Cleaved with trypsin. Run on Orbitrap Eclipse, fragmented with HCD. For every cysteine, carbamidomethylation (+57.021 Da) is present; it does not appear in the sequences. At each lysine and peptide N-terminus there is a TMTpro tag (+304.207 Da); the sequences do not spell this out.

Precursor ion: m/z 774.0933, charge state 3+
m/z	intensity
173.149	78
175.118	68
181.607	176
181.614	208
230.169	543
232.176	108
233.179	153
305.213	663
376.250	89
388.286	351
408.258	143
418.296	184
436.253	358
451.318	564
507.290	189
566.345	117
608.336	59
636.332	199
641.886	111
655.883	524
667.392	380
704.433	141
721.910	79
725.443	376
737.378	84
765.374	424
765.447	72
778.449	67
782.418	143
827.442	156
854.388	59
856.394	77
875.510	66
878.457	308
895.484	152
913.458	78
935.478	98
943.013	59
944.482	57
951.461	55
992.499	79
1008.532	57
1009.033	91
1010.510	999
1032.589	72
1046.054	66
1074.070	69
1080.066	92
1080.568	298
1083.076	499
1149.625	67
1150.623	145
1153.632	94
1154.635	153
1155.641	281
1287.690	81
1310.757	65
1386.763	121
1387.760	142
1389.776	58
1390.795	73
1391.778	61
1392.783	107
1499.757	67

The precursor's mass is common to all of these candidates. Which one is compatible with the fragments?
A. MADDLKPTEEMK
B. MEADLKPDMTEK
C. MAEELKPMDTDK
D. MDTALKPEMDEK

Select C (MAEELKPMDTDK). Matched b and y fragment ions: 5 for A, 5 for B, 18 for C and 4 for D.

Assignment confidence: 99%
Peak identities:
whole tag 305.213
a1+ 408.258
b1+ 436.253
y1+ 451.318
b2+ 507.290
y2+ 566.345
a3+ 608.336
b3+ 636.332
b6++ 655.883
y3+ 667.392
y7++ 721.910
a4+ 737.378
b4+ 765.374
y8++ 778.449
y4+ 782.418
b9++ 827.442
b5+ 878.457
y5+ 913.458
b11++ 935.478
y11++ 943.013
y6-H2O+ 992.499
y6+ 1010.510
b6+ 1310.757
b7-NH3+ 1390.795